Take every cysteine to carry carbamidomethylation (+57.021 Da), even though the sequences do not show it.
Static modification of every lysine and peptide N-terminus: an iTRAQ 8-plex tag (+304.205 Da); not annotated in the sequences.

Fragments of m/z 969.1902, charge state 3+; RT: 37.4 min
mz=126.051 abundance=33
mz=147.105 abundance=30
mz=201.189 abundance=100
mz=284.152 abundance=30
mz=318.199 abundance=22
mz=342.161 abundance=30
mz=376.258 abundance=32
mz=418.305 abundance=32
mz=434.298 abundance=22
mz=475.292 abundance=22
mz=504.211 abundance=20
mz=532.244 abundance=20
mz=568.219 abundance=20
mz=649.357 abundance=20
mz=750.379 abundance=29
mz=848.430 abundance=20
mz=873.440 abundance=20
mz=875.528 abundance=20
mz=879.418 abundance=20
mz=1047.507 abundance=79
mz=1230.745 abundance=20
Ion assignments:
750.379  y8
879.418  y9
1047.507  y11
848.430  y14++
649.357  b3
875.528  b5
Proposed peptide: LCALLYGDSEKPAESGGSVTSR
Estimated confidence: 0.90
Molecular formula: C110[13C]14H205N33[15N]2O42S
Calculated monoisotopic mass: 2904.5112 Da
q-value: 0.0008
Taxon: Rattus norvegicus
Observed mass: 2904.549 Da

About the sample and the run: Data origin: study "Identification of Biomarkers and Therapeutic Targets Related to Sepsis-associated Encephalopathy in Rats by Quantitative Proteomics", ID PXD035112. Organism of origin: Rattus norvegicus. Whole brains (3 pooled per tube) lysed in SDS buffer, reduced, alkylated, trypsin digested, iTRAQ 8-plex labelled, high-pH reversed-phase fractionated into 12 fractions, nano-LC C18 with data-dependent acquisition on a TripleTOF 5600. Sample conditions: strain: Sprague-Dawley; material: whole brain tissue; time: 24 h after surgery; mixed groups: cecal ligation and puncture sepsis and sham surgery. Proteins were digested with trypsin. The data come from TripleTOF 5600.